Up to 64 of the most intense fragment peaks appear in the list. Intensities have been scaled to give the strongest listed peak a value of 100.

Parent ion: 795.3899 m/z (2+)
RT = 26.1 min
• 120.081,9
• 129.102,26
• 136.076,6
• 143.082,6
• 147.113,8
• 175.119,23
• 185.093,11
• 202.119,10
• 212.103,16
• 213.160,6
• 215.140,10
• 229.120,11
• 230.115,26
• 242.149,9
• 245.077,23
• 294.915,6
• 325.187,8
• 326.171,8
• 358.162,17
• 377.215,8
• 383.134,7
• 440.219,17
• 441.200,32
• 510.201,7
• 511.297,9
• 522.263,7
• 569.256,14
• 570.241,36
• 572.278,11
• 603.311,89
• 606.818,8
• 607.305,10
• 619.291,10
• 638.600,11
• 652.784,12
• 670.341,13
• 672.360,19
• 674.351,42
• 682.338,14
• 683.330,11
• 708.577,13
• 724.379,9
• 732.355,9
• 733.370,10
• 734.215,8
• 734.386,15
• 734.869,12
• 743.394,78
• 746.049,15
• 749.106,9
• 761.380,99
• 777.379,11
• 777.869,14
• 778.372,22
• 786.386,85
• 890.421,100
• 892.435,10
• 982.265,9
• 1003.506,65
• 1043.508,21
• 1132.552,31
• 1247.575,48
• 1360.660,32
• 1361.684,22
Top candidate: QTLDELESAPQ[Deamidated]TTR
Certainty: 0.98
Lower-ranked matches: none
Mods: deamidation on Q11
Elemental formula: C65H108N18O28
Calculated monoisotopic mass: 1588.7580 Da
Mass error: +4.5 ppm
Intensity explained: 64%
Cleavages seen: 10 of 13
Observed mass: 1588.765 Da
Residues whose order the peaks leave open: Q1-T2, P10-Q11
Fragment assignments:
m/z 890.42: y8
m/z 761.38: y7
m/z 603.31: y5
m/z 786.39: p-H2O++
m/z 1003.51: y9
m/z 1247.58: y11
m/z 674.35: y6
m/z 570.24: b5-NH3
m/z 1360.66: y12
m/z 441.20: b4-NH3
m/z 1132.55: y10
m/z 230.12: b2
m/z 245.08: DE internal
m/z 175.12: y1
m/z 358.16: LDE internal
m/z 440.22: b4-H2O
m/z 212.10: b2-H2O
m/z 569.26: b5-H2O
m/z 682.34: b6-H2O
m/z 683.33: b6-NH3
m/z 229.12: LD internal
m/z 202.12: a2
m/z 215.14: TL internal
m/z 325.19: b3-H2O
m/z 326.17: b3-NH3
m/z 377.22: y3

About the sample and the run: The peptides result from digestion with trypsin. Instrument and fragmentation method: LTQ Orbitrap Elite, HCD.